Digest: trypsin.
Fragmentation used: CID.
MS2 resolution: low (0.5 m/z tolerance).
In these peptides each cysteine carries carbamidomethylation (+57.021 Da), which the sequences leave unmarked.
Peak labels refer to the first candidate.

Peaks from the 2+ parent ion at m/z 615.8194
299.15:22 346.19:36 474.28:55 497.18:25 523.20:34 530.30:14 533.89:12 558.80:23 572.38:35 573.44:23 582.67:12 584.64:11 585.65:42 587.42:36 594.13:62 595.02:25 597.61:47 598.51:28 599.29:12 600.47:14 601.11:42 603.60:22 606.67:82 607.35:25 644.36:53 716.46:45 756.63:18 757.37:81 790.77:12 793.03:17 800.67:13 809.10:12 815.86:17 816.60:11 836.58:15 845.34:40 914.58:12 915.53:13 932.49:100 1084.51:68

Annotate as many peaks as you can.
y3 = 346.19, y4 = 474.28, y5 = 587.42, y6 = 716.46, y7 = 845.34, y8 = 932.49, y9(2+) = 523.20, y10(2+) = 558.80, b3 = 299.15, b6 = 644.36, b7 = 757.37, b10 = 1084.51, y8-NH3 = 915.53, b5-H2O = 497.18, precursor-H2O(2+) = 606.67

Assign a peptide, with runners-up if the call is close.
* [Carbamyl]-AAISEEIQQAK | probable, 85%

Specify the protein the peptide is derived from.
5-methyltetrahydropteroyltriglutamate--homocysteine methyltransferase (metE, P80877), residues 369 to 379.